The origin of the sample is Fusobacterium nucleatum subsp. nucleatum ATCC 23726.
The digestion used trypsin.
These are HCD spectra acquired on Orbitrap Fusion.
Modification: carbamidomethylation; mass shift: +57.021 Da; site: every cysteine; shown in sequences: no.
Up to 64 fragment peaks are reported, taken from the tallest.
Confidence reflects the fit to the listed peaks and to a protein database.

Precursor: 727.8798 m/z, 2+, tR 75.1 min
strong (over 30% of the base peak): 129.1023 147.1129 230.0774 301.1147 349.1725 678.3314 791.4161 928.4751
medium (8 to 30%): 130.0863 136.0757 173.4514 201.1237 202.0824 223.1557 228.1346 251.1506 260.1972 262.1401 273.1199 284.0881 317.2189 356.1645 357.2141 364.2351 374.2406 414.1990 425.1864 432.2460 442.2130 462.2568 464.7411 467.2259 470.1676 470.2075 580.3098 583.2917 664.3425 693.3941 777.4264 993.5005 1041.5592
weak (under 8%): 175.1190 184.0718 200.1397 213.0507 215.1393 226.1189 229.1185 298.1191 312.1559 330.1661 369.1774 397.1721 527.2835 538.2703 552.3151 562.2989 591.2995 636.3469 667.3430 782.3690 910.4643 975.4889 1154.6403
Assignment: NDALLHISEISDK, firm
Modifications: none
Monoisotopic mass: 1453.7413 Da
Mass error: +2.6 ppm
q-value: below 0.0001
Protein match: Tex-like protein N-terminal domain protein (HMPREF0397_1448, D5RE13)
Protein's organism: Fusobacterium nucleatum
Fragment matches: y1-H2O at 129.1023, y1-NH3 at 130.0863, y1 at 147.1129, internal IS at 201.1237, a2 at 202.0824, b2-NH3 at 213.0507, internal LH-CO at 223.1557, b2 at 230.0774, internal LH at 251.1506, y2 at 262.1401, a3 at 273.1199, b3-NH3 at 284.0881, b3 at 301.1147, internal ISE-H2O at 312.1559, internal ISE at 330.1661, y3 at 349.1725, internal LLH at 364.2351, b4-NH3 at 397.1721, b4 at 414.1990, y4 at 462.2568, y8++ at 464.7411, internal HISE at 467.2259, b5 at 527.2835, y5 at 591.2995, a6 at 636.3469, b6 at 664.3425, y6 at 678.3314, b7 at 777.4264, y7 at 791.4161, y8-H2O at 910.4643, y8 at 928.4751, b9-H2O at 975.4889, b9 at 993.5005, y9 at 1041.5592, y10 at 1154.6403